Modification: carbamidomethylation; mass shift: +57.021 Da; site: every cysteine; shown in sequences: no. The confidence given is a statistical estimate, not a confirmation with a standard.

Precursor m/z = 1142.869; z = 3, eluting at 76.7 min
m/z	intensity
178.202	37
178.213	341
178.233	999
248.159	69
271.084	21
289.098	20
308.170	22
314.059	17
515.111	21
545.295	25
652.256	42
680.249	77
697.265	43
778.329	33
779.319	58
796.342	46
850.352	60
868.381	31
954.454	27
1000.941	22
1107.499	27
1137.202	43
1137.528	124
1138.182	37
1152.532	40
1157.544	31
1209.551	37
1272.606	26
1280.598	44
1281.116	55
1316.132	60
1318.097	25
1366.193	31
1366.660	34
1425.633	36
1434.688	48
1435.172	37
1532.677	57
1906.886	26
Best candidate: QCAEAHVAPSIIEDGEIDREVNCGSEVNVTK
Probability correct: 60%
Next best: none
Observed mass: 3425.585 Da
Labelled peaks:
- y2, 248.159
- b2-H2O, 271.084
- b2, 289.098
- int. AHV, 308.170
- b6-NH3, 680.249
- b6, 697.265
- b7-H2O, 778.329
- b7-NH3, 779.319
- b7, 796.342
- b8-NH3, 850.352
- y10, 1107.499
- prec-NH3+++, 1137.202
- prec-NH3+++ iso1, 1137.528
- y23++, 1280.598
- y24++, 1316.132
- b26-NH3++, 1425.633

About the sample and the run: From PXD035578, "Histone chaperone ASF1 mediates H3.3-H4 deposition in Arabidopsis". Organism(s): Arabidopsis thaliana. The digestion used trypsin. Fragmentation was carried out by HCD.